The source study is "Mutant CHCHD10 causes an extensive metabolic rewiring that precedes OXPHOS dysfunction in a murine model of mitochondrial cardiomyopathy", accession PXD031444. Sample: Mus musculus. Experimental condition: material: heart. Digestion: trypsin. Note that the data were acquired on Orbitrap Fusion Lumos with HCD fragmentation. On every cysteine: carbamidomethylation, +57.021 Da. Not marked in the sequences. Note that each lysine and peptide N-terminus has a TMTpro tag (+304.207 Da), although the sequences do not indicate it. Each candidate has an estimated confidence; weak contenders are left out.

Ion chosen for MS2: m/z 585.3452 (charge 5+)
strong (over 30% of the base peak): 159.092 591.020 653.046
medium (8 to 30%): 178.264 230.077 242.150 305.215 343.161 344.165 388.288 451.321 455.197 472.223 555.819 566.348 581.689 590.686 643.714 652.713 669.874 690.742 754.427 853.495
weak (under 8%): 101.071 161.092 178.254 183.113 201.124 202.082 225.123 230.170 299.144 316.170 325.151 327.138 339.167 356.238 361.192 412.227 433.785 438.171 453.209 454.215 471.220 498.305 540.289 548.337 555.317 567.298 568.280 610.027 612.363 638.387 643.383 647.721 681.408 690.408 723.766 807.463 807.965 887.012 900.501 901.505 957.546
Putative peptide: EKEDLDKWIVTSDK [99%]
Modifications: only the fixed ones; Calculated mass: 2921.6856 Da; Explained intensity: 54%; Protein: Complex I intermediate-associated protein 30, mitochondrial (Ndufaf1, Q9CWX2); Species: Mus musculus; Stretches of unproven order: E1-K2, T11-S12
Annotated peaks:
| m/z | ion |
|---|---|
| 451.321 | y1 |
| 566.348 | y2 |
| 754.427 | y4 |
| 853.495 | y5 |
| 433.785 | b2^2 |
| 498.305 | b3^2 |
| 555.819 | b4^2 |
| 612.363 | b5^2 |
| 669.874 | b6^2 |
| 591.020 | b7^3 |
| 653.046 | b8^3 |
| 690.742 | b9^3 |
| 723.766 | b10^3 |
| 548.337 | y2-18 |
| 183.113 | int. VT-18 |
| 201.124 | int. VT |
| 159.092 | immonium W |
| 305.215 | tag ion |